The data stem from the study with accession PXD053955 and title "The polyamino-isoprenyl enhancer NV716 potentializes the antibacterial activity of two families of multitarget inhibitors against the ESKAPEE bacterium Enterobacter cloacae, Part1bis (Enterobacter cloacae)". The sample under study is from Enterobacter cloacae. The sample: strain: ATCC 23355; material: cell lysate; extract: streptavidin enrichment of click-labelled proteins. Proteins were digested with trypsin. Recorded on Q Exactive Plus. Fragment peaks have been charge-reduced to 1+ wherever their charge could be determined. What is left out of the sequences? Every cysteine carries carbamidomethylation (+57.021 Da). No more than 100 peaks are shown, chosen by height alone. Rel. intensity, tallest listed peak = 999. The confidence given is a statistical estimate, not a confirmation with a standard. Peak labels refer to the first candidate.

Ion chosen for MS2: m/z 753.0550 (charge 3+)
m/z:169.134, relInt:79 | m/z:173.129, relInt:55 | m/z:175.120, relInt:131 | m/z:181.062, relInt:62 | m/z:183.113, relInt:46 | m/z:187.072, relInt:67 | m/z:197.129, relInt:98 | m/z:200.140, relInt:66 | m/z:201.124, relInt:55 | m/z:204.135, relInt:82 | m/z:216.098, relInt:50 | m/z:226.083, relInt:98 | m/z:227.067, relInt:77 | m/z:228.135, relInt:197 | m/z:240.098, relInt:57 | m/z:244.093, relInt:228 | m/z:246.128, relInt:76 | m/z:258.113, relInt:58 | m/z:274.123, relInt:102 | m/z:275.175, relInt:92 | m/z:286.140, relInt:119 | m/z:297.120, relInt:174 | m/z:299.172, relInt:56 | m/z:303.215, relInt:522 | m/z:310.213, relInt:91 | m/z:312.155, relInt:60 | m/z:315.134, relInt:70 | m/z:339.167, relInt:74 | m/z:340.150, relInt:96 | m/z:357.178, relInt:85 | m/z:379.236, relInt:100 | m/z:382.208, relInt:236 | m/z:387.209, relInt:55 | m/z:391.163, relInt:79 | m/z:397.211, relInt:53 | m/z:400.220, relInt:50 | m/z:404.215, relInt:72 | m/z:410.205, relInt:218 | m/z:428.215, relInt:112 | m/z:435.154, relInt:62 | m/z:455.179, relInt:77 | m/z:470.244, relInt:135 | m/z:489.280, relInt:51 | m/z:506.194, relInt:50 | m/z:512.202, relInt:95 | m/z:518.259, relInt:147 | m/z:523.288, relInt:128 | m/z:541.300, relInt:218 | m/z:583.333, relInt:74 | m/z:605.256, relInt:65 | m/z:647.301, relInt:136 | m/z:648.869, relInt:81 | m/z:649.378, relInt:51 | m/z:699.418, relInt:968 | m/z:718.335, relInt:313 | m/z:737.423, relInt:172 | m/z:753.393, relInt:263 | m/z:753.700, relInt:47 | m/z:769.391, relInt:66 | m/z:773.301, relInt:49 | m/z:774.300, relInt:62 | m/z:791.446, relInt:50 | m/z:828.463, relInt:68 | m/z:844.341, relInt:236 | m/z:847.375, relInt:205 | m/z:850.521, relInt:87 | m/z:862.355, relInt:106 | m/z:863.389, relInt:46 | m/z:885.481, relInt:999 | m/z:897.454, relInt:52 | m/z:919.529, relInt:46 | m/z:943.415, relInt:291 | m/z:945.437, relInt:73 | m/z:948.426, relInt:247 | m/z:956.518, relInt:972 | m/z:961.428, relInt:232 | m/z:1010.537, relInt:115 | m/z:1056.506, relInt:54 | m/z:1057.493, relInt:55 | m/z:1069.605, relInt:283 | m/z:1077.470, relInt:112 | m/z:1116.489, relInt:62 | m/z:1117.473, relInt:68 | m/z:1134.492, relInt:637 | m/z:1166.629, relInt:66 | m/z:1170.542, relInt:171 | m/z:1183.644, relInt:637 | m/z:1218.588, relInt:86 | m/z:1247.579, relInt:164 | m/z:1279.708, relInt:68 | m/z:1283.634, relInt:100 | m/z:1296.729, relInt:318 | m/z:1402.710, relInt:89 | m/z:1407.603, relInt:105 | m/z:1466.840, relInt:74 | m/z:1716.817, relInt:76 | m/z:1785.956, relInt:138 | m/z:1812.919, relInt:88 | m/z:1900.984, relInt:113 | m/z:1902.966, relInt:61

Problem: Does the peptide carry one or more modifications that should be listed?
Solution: No modification to report.

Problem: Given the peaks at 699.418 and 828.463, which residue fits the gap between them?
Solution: The gap comes to 129.045. The residue that fits is glutamate (E), residue mass 129.043.

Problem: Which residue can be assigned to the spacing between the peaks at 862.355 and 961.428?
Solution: Subtraction gives 99.073, which matches the residue mass of valine (V) (99.068).

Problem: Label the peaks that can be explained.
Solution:
175.120	y1+
187.072	int. DA
200.140	int. IN-CO
216.098	a2+
226.083	b2-H2O+
227.067	b2-NH3+
228.135	int. IN
244.093	b2+
286.140	int. LDG
299.172	int. NLA
303.215	y2+
339.167	b3-H2O+
340.150	b3-NH3+
357.178	b3+
391.163	int. GFDA
397.211	int. GEPI
435.154	int. DGFD
455.179	b4-NH3+
489.280	y4+
512.202	b5-NH3+
648.869	y12++
699.418	y6+
774.300	b7-NH3+
828.463	y7+
862.355	b8+
885.481	y8+
943.415	b9-H2O+
956.518	y9+
961.428	b9+
1056.506	b10-H2O+
1057.493	b10-NH3+
1069.605	y10+
1166.629	y11-NH3+
1170.542	b11-H2O+
1183.644	y11+
1279.708	y12-NH3+
1283.634	b12-H2O+
1296.729	y12+
1466.840	y14+
1785.956	y17+
1900.984	y18+

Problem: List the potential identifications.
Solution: QDLDGFDAVINLAGEPIADKR
Reliability: high, 99%
Competing matches: none

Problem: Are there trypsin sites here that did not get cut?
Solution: 1 (after K20).

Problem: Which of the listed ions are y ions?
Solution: y1, y2, y4, y6, y7, y8, y9, y10, y11, y12, y14, y17 and y18.